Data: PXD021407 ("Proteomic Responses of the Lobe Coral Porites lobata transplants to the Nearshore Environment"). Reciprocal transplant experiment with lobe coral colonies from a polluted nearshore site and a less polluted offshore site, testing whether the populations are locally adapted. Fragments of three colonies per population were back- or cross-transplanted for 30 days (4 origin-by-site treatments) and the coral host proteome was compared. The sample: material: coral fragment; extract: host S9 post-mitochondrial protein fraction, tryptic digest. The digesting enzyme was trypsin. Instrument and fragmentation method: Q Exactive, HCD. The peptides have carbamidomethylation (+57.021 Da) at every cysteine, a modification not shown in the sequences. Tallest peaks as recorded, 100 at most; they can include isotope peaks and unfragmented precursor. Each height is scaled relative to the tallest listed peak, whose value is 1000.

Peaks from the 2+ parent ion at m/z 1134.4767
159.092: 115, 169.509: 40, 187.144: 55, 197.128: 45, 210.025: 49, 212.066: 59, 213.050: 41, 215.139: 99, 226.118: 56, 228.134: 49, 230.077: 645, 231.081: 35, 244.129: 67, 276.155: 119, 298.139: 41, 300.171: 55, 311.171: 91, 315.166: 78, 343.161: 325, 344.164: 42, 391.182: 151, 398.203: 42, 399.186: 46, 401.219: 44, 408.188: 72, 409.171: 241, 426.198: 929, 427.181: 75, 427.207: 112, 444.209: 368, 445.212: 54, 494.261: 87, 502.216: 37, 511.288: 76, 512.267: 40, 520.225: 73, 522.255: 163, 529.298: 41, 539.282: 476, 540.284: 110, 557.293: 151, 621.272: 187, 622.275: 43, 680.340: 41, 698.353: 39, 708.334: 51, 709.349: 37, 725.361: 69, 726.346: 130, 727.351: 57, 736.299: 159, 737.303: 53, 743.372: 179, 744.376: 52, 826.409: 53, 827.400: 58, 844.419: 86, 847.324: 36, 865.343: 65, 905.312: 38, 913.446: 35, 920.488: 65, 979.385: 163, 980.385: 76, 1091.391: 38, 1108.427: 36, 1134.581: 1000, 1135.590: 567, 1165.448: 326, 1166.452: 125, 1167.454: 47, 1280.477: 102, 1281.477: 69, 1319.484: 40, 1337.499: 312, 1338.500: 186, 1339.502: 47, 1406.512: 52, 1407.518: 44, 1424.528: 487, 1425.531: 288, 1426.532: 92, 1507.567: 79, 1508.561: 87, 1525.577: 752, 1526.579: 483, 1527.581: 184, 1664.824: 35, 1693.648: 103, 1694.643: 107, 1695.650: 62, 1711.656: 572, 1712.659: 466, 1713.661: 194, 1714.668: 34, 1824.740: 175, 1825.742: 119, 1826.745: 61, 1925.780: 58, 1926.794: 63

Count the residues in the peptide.
A total of 20 residues.

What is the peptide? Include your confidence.
#1 DNLTLWTSGDGENEDTEDKE (99%)

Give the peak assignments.
* 159.092 = imm(W)
* 187.144 = int(LT-CO)
* 197.128 = int(LT-H2O)
* 212.066 = b2-H2O
* 213.050 = b2-NH3
* 215.139 = int(LT)
* 228.134 = int(NL)
* 230.077 = b2
* 231.081 = b2 M+1
* 244.129 = int(DK)
* 276.155 = y2
* 300.171 = int(LW)
* 315.166 = a3
* 343.161 = b3
* 344.164 = b3 M+1
* 391.182 = y3
* 401.219 = int(TLW)
* 426.198 = b4-H2O
* 427.181 = b4-NH3
* 444.209 = b4
* 445.212 = b4 M+1
* 502.216 = y4-H2O
* 520.225 = y4
* 529.298 = a5
* 539.282 = b5-H2O
* 540.284 = b5-H2O M+1
* 557.293 = b5
* 621.272 = y5
* 622.275 = y5 M+1
* 725.361 = b6-H2O
* 726.346 = b6-NH3
* 727.351 = b6-NH3 M+1
* 736.299 = y6
* 737.303 = y6 M+1
* 743.372 = b6
* 744.376 = b6 M+1
* 826.409 = b7-H2O
* 827.400 = b7-NH3
* 844.419 = b7
* 847.324 = y7-H2O
* 865.343 = y7
* 913.446 = b8-H2O
* 979.385 = y8
* 980.385 = y8 M+1
* 1091.391 = y9-NH3
* 1108.427 = y9
* 1165.448 = y10
* 1166.452 = y10 M+1
* 1167.454 = y10 M+2
* 1280.477 = y11
* 1281.477 = y11 M+1
* 1319.484 = y12-H2O
* 1337.499 = y12
* 1338.500 = y12 M+1
* 1339.502 = y12 M+2
* 1406.512 = y13-H2O
* 1407.518 = y13-H2O M+1
* 1424.528 = y13
* 1425.531 = y13 M+1
* 1426.532 = y13 M+2
* 1507.567 = y14-H2O
* 1508.561 = y14-NH3
* 1525.577 = y14
* 1526.579 = y14 M+1
* 1527.581 = y14 M+2
* 1693.648 = y15-H2O
* 1694.643 = y15-H2O M+1
* 1695.650 = y15-H2O M+2
* 1711.656 = y15
* 1712.659 = y15 M+1
* 1713.661 = y15 M+2
* 1714.668 = y15 M+3
* 1824.740 = y16
* 1825.742 = y16 M+1
* 1826.745 = y16 M+2
* 1925.780 = y17
* 1926.794 = y17 M+1